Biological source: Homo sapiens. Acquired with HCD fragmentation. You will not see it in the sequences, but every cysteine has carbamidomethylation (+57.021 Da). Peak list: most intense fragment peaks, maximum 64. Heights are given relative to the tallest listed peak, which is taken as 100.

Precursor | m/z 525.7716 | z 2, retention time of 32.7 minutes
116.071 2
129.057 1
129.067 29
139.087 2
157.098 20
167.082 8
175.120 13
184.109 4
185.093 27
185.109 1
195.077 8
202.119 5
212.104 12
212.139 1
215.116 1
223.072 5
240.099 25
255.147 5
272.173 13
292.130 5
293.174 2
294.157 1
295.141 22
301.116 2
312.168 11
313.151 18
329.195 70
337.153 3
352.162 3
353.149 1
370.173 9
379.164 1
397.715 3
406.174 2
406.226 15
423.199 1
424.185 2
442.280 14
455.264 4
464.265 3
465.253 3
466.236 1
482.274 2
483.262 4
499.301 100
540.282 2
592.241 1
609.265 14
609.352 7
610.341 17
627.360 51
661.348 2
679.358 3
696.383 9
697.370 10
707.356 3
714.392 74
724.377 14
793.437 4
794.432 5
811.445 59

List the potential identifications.
[Gln->pyro-Glu]-QQPSQGLGPR
Reliability: high, 99%
Runners-up: none

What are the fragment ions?
175.120 (y1) | 272.173 (y2) | 329.195 (y3) | 442.280 (y4) | 499.301 (y5) | 627.360 (y6) | 714.392 (y7) | 811.445 (y8) | 406.226 (y8^2) | 240.099 (b2) | 337.153 (b3) | 424.185 (b4) | 609.265 (b6) | 255.147 (y2-NH3) | 312.168 (y3-NH3) | 482.274 (y5-NH3) | 696.383 (y7-H2O) | 697.370 (y7-NH3) | 793.437 (y8-H2O) | 397.715 (y8-NH3^2) | 223.072 (b2-NH3) | 406.174 (b4-H2O) | 592.241 (b6-NH3) | 212.104 (a2) | 157.098 (int PS-CO) | 167.082 (int PS-H2O) | 185.093 (int PS) | 295.141 (int QPS-H2O) | 313.151 (int QPS) | 370.173 (int PSQG) | 483.262 (int PSQGL) | 540.282 (int PSQGLG)